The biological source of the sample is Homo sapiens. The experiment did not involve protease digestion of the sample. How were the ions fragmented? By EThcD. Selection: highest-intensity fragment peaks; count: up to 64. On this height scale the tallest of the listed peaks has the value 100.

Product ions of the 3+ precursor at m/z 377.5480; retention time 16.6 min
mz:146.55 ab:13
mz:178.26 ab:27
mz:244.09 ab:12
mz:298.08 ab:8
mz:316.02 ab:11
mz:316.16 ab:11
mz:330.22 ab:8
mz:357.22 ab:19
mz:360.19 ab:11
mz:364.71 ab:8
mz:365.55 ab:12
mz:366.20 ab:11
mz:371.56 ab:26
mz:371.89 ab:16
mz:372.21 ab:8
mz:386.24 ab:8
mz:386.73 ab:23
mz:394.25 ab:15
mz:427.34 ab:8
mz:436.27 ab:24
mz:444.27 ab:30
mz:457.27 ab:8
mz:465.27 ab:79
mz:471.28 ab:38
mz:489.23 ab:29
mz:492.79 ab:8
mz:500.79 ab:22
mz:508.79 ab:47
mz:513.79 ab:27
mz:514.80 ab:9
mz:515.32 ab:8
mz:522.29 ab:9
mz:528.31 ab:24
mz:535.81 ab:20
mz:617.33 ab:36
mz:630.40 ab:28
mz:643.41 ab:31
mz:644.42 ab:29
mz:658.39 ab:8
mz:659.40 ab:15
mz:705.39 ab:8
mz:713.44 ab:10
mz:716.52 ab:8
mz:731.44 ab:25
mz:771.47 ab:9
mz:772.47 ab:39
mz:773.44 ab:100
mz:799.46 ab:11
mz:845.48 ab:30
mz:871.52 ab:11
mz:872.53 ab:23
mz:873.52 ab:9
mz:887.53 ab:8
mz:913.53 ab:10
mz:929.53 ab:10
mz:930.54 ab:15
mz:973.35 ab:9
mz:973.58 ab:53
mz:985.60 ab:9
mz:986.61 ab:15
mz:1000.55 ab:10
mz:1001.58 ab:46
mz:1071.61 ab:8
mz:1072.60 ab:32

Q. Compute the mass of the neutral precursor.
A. A neutral mass of 1129.622 Da follows from (m/z − 1.00728) × 3.

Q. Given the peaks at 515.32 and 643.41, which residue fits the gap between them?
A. Difference 128.09, in line with lysine (K) (residue mass 128.09).

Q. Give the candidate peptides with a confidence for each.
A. NEVEKRRSL
Confidence in the match: 99%

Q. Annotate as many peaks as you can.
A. 244.09 -> b2; 330.22 -> y5 2+; 357.22 -> y3-H2O; 360.19 -> c3; 386.73 -> z6 2+; 436.27 -> z7 2+; 444.27 -> y7 2+; 465.27 -> c7 2+; 489.23 -> c4; 500.79 -> z8 2+; 508.79 -> y8 2+; 515.32 -> z4; 617.33 -> c5; 643.41 -> z5; 644.42 -> z5+H; 772.47 -> z6; 773.44 -> c6; 871.52 -> z7; 872.53 -> z7+H; 887.53 -> y7; 929.53 -> c7; 1000.55 -> z8; 1001.58 -> z8+H

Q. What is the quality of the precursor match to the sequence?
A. Since the calculated m/z is 377.5474, the error works out to +1.6 ppm.

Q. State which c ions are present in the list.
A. c3, c4, c5, c6 and c7.

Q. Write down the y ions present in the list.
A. y5, y7 and y8.

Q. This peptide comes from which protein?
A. Microtubule-actin cross-linking factor 1, isoforms 1/2/3/4/5 (MACF1, Q9UPN3), residues 4955 to 4963.